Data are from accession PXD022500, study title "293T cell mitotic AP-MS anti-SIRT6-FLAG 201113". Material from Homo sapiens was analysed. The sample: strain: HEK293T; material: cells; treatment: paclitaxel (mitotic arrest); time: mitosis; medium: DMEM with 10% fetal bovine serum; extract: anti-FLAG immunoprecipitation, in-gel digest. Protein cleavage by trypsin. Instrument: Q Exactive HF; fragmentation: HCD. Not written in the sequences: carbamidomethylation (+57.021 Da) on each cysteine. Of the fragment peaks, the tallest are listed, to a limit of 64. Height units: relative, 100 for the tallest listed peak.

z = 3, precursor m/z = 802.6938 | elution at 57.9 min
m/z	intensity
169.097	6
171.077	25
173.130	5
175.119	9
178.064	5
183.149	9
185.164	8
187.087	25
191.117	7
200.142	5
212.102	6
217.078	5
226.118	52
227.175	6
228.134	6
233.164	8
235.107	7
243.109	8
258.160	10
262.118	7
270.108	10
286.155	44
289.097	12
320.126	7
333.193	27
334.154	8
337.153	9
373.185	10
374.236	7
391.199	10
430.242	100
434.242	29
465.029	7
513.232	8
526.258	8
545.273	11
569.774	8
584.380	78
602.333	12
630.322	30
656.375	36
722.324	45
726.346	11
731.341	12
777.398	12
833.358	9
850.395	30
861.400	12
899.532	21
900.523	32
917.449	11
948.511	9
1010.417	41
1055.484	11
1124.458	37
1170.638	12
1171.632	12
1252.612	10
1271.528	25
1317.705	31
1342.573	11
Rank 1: ASEPQFSGLFAFNCQCQTWK
Est. probability: 0.99
Monoisotopic mass: 2405.0569 Da
Explained intensity: 31%
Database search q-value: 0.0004
Precursor neutral mass: 2405.060 Da
Ion assignments:
b3-H2O	270.108
y2	333.193
int(PQF)	373.185
y3	434.242
b5	513.232
y4-NH3	545.273
int(PQFSGL)	630.322
y5	722.324
y6-NH3	833.358
y6	850.395
b9	917.449
y7	1010.417
y8	1124.458
y9	1271.528
y10	1342.573